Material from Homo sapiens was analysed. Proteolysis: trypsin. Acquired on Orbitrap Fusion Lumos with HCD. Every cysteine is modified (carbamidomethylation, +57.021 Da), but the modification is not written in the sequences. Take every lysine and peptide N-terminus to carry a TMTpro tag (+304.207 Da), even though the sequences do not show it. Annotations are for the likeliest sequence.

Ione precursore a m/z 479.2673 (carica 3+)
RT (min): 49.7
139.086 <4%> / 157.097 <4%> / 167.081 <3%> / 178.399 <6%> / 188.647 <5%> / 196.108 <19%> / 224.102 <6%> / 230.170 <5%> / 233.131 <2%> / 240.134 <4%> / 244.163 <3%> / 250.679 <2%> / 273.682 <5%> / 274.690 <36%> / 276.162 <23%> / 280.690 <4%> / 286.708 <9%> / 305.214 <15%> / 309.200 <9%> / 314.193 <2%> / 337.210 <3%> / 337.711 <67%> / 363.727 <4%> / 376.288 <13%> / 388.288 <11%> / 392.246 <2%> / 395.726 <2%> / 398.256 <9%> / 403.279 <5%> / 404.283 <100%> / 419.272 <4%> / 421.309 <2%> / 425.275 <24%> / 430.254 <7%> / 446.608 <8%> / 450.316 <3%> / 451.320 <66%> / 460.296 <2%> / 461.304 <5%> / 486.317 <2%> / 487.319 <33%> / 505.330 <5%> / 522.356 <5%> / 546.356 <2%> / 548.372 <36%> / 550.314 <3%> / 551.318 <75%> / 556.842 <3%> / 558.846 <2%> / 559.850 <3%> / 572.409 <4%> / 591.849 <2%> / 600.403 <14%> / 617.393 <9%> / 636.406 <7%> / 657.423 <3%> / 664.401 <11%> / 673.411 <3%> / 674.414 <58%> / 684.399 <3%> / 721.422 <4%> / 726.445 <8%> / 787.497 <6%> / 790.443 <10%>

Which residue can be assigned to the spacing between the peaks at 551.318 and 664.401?
Measured gap 113.083 versus residue mass 113.084: a match to leucine or isoleucine (L/I).

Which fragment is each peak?
404.283 (b(1)), 551.318 (b(2)), 337.711 (y(4)-H3PO4(2+)), 451.320 (y(1)), 674.414 (y(4)-H3PO4), 274.690 (y(2)(2+)), 548.372 (y(2)), 487.319 (b(2)-CH4SO), 305.214 (whole tag), 600.403 (b(3)-CH4SO), 376.288 (a(1)), 664.401 (b(3)), 790.443 (b(5)-H3PO4), 617.393 (y(3)-H3PO4), 309.200 (y(3)-H3PO4(2+)), 446.608 (precursor-H3PO4(3+)), 636.406 (a(3)), 787.497 (y(5)-H3PO4), 721.422 (b(4)), 657.423 (b(4)-CH4SO)

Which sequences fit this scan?
VM[Oxidation]IGS[Phospho]PK
P(correct): 0.99